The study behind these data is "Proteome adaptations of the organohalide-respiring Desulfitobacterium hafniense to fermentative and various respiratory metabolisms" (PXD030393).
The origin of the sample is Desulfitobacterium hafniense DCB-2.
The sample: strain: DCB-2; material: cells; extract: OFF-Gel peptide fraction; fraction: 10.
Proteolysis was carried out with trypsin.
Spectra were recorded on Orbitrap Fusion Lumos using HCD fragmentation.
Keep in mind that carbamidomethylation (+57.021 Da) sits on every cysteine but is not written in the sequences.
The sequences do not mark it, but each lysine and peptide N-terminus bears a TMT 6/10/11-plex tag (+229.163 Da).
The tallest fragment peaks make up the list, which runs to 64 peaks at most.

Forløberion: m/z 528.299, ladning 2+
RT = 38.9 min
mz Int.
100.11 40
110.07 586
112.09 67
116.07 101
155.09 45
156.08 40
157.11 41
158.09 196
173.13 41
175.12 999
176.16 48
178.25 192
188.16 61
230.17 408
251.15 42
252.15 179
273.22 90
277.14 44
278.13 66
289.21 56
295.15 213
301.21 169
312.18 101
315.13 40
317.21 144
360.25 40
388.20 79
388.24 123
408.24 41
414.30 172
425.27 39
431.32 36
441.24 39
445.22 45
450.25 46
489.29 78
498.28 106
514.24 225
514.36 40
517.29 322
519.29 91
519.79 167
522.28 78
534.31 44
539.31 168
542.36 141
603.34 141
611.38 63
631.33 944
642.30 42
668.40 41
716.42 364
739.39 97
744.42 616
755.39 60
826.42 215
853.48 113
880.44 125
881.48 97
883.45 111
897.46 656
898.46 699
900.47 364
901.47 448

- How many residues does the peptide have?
  Residues: 7.

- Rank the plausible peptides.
  SAENLHR
Posterior probability: 99%

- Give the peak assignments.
  y1+ (175.12) | y2+ (312.18) | y3+ (425.27) | y4+ (539.31) | y6+ (739.39) | b1+ (317.21) | b2+ (388.24) | b3+ (517.29) | b4+ (631.33) | b5+ (744.42) | b6+ (881.48) | b6++ (441.24) | y1-H2O+ (157.11) | y1-NH3+ (158.09) | y2-NH3+ (295.15) | y3-NH3+ (408.24) | y4-NH3+ (522.28) | a1+ (289.21) | a2+ (360.25) | a3+ (489.29) | a4+ (603.34) | a5+ (716.42) | a6+ (853.48) | parent-H2O++ (519.29) | parent-NH3++ (519.79) | internal LH (251.15) | internal AEN (315.13) | H immonium (110.07) | R-NH3 immonium (112.09) | whole tag (230.17)

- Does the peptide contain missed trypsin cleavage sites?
  No.

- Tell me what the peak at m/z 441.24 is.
  The ion at m/z 441.24 is b6++, corresponding to the first 6 residues (SAENLH), charge 2+.

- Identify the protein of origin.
  Pantothenate synthetase (panC, B8FZE0), residues 246 to 252.